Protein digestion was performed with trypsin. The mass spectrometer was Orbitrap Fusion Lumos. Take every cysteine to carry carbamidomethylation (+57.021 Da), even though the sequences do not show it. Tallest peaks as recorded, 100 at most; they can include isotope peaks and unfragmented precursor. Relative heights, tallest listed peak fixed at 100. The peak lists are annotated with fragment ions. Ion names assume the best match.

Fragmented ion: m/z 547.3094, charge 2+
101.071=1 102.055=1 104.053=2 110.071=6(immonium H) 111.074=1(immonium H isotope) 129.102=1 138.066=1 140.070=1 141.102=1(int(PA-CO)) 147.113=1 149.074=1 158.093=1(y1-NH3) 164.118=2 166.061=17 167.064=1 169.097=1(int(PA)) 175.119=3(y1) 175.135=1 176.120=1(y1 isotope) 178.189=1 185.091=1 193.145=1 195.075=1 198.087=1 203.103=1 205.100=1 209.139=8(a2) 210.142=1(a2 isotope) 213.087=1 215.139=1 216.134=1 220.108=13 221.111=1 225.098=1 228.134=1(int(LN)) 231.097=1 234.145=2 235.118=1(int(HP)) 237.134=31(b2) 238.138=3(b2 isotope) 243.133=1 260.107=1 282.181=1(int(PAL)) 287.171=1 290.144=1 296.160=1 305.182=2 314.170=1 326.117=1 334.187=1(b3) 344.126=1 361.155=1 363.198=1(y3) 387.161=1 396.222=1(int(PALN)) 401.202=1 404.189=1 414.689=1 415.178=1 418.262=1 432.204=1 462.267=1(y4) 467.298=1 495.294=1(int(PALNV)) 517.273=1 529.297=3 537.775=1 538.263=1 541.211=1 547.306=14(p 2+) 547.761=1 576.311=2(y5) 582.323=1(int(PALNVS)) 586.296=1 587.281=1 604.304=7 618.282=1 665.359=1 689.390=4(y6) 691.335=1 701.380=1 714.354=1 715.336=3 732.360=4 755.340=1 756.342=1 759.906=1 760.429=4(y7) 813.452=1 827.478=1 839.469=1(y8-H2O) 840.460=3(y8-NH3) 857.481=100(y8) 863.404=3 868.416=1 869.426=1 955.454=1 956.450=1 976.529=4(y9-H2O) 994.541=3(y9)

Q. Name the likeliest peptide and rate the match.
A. VHPALNVSTR
Certainty: confident

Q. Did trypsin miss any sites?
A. Zero missed sites.

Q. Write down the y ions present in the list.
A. y1, y3, y4, y5, y6, y7, y8 and y9.

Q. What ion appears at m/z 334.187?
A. The peak at m/z 334.187 is b3: the first 3 residues (VHP), charge 1+.